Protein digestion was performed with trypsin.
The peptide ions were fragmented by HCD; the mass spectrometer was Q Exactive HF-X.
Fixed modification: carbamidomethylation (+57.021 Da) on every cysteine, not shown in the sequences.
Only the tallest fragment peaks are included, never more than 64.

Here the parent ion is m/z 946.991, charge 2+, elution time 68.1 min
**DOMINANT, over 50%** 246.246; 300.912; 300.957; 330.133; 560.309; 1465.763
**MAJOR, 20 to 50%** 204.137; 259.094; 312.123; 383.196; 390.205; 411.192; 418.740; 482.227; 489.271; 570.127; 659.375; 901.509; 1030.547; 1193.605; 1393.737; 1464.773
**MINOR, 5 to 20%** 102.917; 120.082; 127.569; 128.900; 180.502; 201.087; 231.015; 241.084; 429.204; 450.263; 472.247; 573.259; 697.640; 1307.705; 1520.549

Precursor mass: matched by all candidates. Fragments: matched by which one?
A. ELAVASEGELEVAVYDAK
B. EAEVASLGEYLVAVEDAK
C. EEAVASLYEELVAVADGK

It is C, EEAVASLYEELVAVADGK.

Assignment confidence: high
Interpreted peaks: 204.137 -> y2 +GK, 390.205 -> y4 +AD, 489.271 -> y5 +V, 560.309 -> y6 +A, 659.375 -> y7 +V, 901.509 -> y9 +EL, 1030.547 -> y10 +E, 1193.605 -> y11 +Y, 1393.737 -> y13 +SL, 1464.773 -> y14 +A, 259.094 -> b2 +EE, 330.133 -> b3 +A, 429.204 -> b4 +V, 472.247 -> y5-NH3, 241.084 -> b2-H2O, 312.123 -> b3-H2O, 411.192 -> b4-H2O, 482.227 -> b5-H2O, 201.087 -> internal EA